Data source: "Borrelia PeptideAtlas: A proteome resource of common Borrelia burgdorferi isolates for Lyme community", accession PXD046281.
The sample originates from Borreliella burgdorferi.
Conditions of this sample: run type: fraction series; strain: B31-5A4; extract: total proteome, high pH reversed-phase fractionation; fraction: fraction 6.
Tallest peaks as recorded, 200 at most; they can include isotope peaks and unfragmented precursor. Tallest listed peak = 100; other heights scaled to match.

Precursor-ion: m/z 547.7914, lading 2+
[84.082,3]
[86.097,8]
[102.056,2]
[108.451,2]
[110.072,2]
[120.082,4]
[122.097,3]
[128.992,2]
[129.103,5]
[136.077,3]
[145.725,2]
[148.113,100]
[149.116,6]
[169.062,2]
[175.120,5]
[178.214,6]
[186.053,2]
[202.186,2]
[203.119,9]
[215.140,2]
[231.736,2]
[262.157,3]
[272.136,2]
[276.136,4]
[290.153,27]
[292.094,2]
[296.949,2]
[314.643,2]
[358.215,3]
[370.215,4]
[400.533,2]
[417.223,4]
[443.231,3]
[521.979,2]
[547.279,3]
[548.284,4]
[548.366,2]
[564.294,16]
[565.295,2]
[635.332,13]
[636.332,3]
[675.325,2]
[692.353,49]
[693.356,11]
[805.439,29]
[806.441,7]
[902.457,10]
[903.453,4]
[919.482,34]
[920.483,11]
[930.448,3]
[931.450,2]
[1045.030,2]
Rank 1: no reliable match
Neutral mass: 1093.568 Da